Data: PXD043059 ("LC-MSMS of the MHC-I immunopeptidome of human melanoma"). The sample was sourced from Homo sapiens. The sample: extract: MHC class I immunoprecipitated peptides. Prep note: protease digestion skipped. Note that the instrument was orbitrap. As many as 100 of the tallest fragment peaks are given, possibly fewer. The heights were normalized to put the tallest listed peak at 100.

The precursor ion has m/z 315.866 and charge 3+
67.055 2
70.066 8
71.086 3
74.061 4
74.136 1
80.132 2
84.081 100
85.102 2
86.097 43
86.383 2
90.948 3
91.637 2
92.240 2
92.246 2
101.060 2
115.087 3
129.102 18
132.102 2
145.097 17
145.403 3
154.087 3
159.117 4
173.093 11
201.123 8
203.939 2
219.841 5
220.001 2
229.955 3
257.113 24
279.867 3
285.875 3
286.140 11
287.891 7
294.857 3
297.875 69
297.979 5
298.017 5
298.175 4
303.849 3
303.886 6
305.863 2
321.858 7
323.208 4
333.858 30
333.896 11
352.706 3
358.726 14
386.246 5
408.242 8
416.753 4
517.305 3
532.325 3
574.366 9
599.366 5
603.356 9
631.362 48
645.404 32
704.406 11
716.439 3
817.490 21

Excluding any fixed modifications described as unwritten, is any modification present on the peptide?
No reportable modification.

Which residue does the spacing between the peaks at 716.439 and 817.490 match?
The residue mass of threonine (T) is 101.048, which matches the gap of 101.051.

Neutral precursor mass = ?
In daltons, 944.576, from (m/z − 1.00728) × 3.

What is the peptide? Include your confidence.
KTAAARKSL
Match confidence: near certain, 99%

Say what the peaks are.
74.061 → imm. T
84.081 → imm. K-NH3
86.097 → imm. L/I
132.102 → y1
201.123 → y2-H2O
323.208 → y6^2
358.726 → y7^2
574.366 → y5
599.366 → b6
645.404 → y6
716.439 → y7
817.490 → y8